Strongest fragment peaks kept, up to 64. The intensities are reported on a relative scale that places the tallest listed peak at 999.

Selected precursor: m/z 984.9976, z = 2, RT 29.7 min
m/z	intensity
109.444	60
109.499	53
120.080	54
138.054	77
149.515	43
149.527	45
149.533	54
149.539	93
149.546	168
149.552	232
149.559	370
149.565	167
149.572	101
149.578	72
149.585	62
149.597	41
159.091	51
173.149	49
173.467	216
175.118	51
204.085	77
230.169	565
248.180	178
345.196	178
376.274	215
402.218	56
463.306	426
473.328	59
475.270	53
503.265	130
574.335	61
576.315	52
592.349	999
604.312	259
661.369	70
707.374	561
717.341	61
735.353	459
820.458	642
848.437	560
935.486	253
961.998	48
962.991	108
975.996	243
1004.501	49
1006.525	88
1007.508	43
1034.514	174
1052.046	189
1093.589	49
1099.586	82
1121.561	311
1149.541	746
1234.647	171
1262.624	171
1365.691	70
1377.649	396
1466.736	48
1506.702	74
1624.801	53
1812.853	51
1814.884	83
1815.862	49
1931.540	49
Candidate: (+229.16)-DGTTMLWDLN(+0.98)ESK(+229.16)
Assignment confidence: 99%
Chemical formula: C80[13C]8H139N17[15N]2O29S | Calculated monoisotopic mass: 1967.9916 Da | Precursor mass error: -5.6 ppm | Source protein: Putative guanine nucleotide-binding protein (CTHT_0047160, G0S9U0) | Residues: 213-225 | Organism: Chaetomium thermophilum | Measured neutral mass: 1967.981 Da
Peak labels:
109.444	60	?
109.499	53	?
120.080	54	?
138.054	77	?
149.515	43	?
149.527	45	?
149.533	54	?
149.539	93	?
149.546	168	?
149.552	232	?
149.559	370	?
149.565	167	?
149.572	101	?
149.578	72	?
149.585	62	?
149.597	41	?
159.091	51	imm. W
173.149	49	?
173.467	216	?
175.118	51	?
204.085	77	?
230.169	565	cleaved tag
248.180	178	?
345.196	178	b1
376.274	215	y1
402.218	56	b2
463.306	426	y2
473.328	59	?
475.270	53	a3
503.265	130	b3
574.335	61	y3-H2O
576.315	52	a4
592.349	999	y3
604.312	259	b4
661.369	70	?
707.374	561	y4
717.341	61	b5-H2O
735.353	459	b5
820.458	642	y5
848.437	560	b6
935.486	253	y6
961.998	48	?
962.991	108	?
975.996	243	parent-H2O++
1004.501	49	?
1006.525	88	a7
1007.508	43	?
1034.514	174	b7
1052.046	189	?
1093.589	49	?
1099.586	82	?
1121.561	311	y7
1149.541	746	b8
1234.647	171	y8
1262.624	171	b9
1365.691	70	y9
1377.649	396	b10
1466.736	48	y10
1506.702	74	b11
1624.801	53	y12
1812.853	51	?
1814.884	83	?
1815.862	49	?
1931.540	49	?

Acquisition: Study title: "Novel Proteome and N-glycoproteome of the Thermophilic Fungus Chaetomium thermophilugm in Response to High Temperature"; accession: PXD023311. The material is from Thermochaetoides thermophila. Sample conditions: strain: CGMCC 3.17990; material: mycelium; medium: CCM medium; time: 3 days growth; temperature: 30, 50 and 55 °C mixed in one TMT set; fraction: 8. The digestion used trypsin. The measurements used Q Exactive Plus as the mass spectrometer and HCD for fragmentation.